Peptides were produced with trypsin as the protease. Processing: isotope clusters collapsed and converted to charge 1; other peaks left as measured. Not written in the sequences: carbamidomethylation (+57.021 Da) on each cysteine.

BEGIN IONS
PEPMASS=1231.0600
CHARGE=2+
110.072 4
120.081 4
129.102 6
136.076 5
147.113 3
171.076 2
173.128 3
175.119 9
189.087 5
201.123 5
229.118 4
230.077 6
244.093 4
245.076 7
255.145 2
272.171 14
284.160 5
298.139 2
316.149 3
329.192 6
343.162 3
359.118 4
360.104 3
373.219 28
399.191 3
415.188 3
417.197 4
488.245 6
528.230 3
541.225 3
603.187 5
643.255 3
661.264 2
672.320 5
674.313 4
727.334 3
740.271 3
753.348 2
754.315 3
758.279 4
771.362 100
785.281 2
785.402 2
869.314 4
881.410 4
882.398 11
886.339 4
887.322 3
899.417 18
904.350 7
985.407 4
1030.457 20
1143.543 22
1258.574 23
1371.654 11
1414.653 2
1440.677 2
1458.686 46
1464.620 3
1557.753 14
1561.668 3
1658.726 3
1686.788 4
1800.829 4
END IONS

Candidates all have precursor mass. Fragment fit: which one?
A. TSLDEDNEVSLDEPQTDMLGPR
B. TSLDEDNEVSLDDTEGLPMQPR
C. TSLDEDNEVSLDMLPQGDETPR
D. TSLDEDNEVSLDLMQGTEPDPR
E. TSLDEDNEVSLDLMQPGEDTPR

Result: E, TSLDEDNEVSLDLMQPGEDTPR.

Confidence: 0.99
Annotation:
175.12,y1
272.17,y2
373.22,y3
488.25,y4
674.31,y6
771.36,y7
899.42,y8
1030.46,y9
1143.54,y10
1258.57,y11
1371.65,y12
1458.69,y13
1557.75,y14
1686.79,y15
1800.83,y16
189.09,b2
417.20,b4
661.26,b6
904.35,b8
255.15,y2-NH3
753.35,y7-H2O
881.41,y8-H2O
882.40,y8-NH3
1440.68,y13-H2O
171.08,b2-H2O
284.16,b3-H2O
399.19,b4-H2O
528.23,b5-H2O
643.26,b6-H2O
758.28,b7-NH3
886.34,b8-H2O
887.32,b8-NH3
985.41,b9-H2O
173.13,int. SL-CO
201.12,int. SL
229.12,int. LD
230.08,int. DN
244.09,int. NE
245.08,int. DE
298.14,int. SLD-H2O
316.15,int. SLD
343.16,int. NEV
359.12,int. EDN
360.10,int. DED